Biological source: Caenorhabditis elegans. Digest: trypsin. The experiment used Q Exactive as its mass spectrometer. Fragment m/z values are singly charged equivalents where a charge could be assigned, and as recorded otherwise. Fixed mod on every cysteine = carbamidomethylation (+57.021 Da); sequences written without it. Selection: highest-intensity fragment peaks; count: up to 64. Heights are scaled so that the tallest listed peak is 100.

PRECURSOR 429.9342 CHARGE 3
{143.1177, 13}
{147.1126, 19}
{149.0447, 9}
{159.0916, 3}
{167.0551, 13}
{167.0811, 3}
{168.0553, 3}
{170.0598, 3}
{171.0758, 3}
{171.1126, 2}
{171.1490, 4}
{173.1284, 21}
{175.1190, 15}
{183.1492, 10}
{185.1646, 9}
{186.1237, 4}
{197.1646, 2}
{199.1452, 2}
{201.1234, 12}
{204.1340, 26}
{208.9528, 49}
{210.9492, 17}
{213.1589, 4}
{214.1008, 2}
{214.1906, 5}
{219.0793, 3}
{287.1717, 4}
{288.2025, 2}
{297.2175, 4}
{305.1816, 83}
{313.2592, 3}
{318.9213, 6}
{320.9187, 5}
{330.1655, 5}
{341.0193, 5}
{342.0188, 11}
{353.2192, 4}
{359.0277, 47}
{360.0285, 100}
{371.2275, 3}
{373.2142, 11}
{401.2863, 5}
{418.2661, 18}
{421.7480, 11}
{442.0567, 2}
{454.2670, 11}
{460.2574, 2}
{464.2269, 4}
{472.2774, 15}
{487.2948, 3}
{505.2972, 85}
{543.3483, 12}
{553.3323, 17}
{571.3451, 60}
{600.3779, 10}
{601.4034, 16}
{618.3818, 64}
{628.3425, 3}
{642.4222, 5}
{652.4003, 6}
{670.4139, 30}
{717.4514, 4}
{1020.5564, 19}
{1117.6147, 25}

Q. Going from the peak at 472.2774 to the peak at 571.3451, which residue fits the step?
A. Observed 99.0677, residue mass 99.0684, matched to valine (V).

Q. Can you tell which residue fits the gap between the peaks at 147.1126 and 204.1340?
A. The gap amounts to 57.0214; the matching residue is glycine (G) at residue mass 57.0215.

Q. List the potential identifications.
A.
* KIETVVLSITGK [confident, 99%]

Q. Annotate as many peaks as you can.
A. 147.1126 (y1), 171.1490 (internal VV-CO), 185.1646 (internal VL-CO), 186.1237 (y2-H2O), 199.1452 (internal VV), 201.1234 (y4-NH3++), 204.1340 (y2), 213.1589 (internal VL), 214.1906 (a2), 287.1717 (y3-H2O), 305.1816 (y3), 330.1655 (internal ETV), 353.2192 (b3-H2O), 371.2275 (b3), 418.2661 (y4), 454.2670 (b4-H2O), 472.2774 (b4), 505.2972 (y5), 543.3483 (a5), 553.3323 (b5-H2O), 571.3451 (b5), 618.3818 (y6), 642.4222 (a6), 652.4003 (b6-H2O), 670.4139 (b6), 717.4514 (y7)

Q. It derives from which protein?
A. 26S proteasome non-ATPase regulatory subunit 1 (rpn-2, Q18115), residues 806 to 817.

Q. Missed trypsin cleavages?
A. 1, C-terminal to K1.

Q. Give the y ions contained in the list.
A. y1, y2, y3, y4, y5, y6 and y7.

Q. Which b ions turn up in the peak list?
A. b3, b4, b5 and b6.